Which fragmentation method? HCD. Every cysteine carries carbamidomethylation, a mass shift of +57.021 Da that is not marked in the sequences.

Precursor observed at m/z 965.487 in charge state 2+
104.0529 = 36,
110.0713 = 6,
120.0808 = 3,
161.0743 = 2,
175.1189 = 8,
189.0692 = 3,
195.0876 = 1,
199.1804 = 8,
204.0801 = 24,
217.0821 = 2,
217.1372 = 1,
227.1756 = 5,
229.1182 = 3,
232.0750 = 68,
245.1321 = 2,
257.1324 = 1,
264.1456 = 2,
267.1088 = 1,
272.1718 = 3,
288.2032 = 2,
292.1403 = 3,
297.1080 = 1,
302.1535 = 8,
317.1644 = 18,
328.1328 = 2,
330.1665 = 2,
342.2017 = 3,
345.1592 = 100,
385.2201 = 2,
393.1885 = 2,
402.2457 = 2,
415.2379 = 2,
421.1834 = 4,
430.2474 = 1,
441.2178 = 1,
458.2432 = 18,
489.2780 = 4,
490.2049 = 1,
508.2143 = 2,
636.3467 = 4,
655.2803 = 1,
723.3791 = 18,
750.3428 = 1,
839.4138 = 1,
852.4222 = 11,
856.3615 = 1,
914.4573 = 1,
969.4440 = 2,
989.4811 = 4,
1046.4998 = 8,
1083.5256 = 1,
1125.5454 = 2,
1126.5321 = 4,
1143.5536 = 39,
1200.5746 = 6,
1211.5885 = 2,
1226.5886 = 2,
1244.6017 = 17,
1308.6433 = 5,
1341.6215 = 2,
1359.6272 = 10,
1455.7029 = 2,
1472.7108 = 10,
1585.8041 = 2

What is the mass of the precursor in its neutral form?
The expression (m/z − 1.00728) × 2 evaluates to 1928.959 Da.

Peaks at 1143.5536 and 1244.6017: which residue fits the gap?
The observed gap, 101.0481, agrees with the residue mass of threonine (T), 101.0477.

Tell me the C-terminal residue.
Arginine, symbol R.

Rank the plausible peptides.
  [Carbamyl]-GMLIIDTPGHESFSNLR	90%

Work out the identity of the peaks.
imm. M 104.05
imm. H 110.07
imm. F 120.08
y1 175.12
internal GH 195.09
internal LI-CO 199.18
a2 204.08
internal DT 217.08
internal ML-CO 217.14
internal LI 227.18
internal ID 229.12
b2 232.08
internal ML 245.13
internal HE 267.11
y2 288.20
internal PGH 292.14
a3 317.16
internal IDT 330.17
internal IID 342.20
b3 345.16
y3-NH3 385.22
internal TPGH 393.19
y3 402.25
internal PGHE 421.18
a4 430.25
b4 458.24
y4 489.28
internal PGHES 508.21
y5 636.35
internal PGHESF 655.28
y6 723.38
y7 852.42
y8 989.48
y9 1046.50
y10-H2O 1125.55
y10-NH3 1126.53
y10 1143.55
y11-H2O 1226.59
y11 1244.60
y12-H2O 1341.62
y12 1359.63
y13 1472.71
y14 1585.80